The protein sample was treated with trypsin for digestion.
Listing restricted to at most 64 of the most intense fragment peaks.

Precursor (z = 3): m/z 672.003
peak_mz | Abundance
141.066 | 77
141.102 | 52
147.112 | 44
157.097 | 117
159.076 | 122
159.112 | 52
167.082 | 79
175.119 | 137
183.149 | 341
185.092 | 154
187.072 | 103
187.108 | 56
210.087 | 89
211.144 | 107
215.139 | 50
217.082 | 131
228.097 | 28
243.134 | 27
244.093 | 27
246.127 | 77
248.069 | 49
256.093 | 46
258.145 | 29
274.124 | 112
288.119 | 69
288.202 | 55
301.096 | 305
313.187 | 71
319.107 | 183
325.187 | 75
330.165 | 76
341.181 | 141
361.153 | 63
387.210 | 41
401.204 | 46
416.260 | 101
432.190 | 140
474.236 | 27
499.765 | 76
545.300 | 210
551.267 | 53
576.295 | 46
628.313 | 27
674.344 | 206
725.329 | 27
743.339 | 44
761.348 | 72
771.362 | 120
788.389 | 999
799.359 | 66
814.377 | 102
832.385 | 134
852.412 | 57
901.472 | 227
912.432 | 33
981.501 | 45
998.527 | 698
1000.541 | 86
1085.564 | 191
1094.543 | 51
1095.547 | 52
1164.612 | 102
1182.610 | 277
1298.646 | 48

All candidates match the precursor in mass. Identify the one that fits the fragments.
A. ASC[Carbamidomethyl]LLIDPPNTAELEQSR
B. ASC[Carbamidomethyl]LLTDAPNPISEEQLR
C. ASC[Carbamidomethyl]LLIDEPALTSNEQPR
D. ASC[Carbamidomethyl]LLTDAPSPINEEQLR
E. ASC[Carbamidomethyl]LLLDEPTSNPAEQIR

Answer: D

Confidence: confident
Fragment ions: b2-H2O 141.066, int PS-CO 157.097, b2 159.076, int PS-H2O 167.082, y1 175.119, int PI-CO 183.149, int PS 185.092, int DA 187.072, int PI 211.144, int LT 215.139, int TD 217.082, int NE 244.093, int SC[Carbamidomethyl] 248.069, int TDA 288.119, y2 288.202, b3-H2O 301.096, b3 319.107, int PIN 325.187, int LTD 330.165, int SC[Carbamidomethyl]L 361.153, int LTDA 401.204, y3 416.260, b4 432.190, int SC[Carbamidomethyl]LL 474.236, y8(2+) 499.765, y4 545.300, b6-H2O 628.313, y5 674.344, b7-H2O 743.339, b7 761.348, y6-NH3 771.362, y6 788.389, b8-H2O 814.377, b8 832.385, y7 901.472, y8-NH3 981.501, y8 998.527, y9 1085.564, y10 1182.610